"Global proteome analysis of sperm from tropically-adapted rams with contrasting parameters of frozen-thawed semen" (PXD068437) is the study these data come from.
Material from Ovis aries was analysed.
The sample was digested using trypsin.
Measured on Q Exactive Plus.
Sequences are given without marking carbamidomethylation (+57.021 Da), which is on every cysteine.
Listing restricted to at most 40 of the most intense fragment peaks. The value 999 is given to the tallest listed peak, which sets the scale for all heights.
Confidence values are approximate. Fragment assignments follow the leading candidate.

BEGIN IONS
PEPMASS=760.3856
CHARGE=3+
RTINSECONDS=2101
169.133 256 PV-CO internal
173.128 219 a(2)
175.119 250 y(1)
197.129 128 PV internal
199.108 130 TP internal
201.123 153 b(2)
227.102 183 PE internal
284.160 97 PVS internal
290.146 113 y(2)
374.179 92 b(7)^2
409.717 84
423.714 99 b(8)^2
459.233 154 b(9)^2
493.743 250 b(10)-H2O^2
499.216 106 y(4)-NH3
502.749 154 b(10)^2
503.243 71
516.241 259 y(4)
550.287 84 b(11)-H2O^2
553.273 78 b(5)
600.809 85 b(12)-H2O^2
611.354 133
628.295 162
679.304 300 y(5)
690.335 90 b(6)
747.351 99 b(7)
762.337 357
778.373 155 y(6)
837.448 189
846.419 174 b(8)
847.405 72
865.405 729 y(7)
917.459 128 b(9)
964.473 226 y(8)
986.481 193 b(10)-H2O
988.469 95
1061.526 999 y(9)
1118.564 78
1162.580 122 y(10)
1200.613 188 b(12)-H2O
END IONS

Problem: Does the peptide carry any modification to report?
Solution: None to report.

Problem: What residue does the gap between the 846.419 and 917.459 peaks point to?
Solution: Peak-to-peak difference 71.040; matches alanine (A), residue mass 71.037.

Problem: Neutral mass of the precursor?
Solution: Taking the proton mass 1.00728 off the m/z and then multiplying by 3 gives 2278.135 Da.

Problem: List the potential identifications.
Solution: TVSHQHGVASLTPVSVYPEDR (99%)